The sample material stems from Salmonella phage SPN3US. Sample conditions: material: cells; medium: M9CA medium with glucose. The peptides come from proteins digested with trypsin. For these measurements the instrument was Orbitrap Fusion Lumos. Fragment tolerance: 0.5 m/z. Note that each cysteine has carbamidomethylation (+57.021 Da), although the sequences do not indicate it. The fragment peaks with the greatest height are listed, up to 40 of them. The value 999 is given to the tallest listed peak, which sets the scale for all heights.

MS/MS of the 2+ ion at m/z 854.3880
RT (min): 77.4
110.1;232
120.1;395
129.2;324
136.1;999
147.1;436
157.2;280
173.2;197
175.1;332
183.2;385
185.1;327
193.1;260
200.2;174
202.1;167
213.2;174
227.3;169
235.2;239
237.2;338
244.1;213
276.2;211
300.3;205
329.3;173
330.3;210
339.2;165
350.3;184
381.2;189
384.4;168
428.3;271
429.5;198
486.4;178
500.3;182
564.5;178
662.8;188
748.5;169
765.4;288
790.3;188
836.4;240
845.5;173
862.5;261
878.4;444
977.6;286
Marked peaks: 136.1 (Y immonium); 157.2 (y1-H2O); 175.1 (y1); 193.1 (a2); 662.8 (y10++); 765.4 (y5); 845.5 (prec-H2O++); 878.4 (y6); 977.6 (y7)
Top hit: GYYPSYVLNEW(diox)ER
Reliability: very low, 35%
Next best: n/a
Measured neutral mass: 1706.761 Da